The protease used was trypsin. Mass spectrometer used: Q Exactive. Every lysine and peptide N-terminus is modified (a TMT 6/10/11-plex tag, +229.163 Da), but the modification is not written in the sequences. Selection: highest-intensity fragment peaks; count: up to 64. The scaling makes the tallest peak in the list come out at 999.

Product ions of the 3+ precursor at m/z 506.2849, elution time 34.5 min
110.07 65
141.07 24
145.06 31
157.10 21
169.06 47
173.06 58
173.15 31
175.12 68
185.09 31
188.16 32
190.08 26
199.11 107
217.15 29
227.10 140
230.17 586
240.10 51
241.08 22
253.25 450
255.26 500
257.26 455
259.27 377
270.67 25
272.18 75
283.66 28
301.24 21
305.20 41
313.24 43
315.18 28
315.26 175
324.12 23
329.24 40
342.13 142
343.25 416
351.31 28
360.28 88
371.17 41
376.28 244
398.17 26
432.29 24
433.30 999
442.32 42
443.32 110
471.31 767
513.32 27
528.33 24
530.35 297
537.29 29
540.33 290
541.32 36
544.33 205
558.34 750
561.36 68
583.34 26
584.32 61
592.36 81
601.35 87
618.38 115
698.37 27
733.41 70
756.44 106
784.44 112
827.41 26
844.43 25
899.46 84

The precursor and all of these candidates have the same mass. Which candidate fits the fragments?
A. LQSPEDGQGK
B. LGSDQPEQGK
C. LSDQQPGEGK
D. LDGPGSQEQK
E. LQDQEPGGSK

A, i.e. LQSPEDGQGK.

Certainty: 99%
Peaks accounted for: internal DG-CO = 145.06, internal SP-CO = 157.10, internal DG = 173.06, internal SP = 185.09, internal PE-CO = 199.11, y2++ = 217.15, internal PE = 227.10, tag ion = 230.17, a1+ = 315.26, internal PED-H2O = 324.12, internal PED = 342.13, b1+ = 343.25, y1+ = 376.28, y2+ = 433.30, a2+ = 443.32, b2+ = 471.31, a3+ = 530.35, b3-H2O+ = 540.33, y3-NH3+ = 544.33, b3+ = 558.34, y3+ = 561.36, y4-NH3+ = 601.35, y4+ = 618.38, y5+ = 733.41, a5+ = 756.44, b5+ = 784.44, y6-H2O+ = 844.43, b6+ = 899.46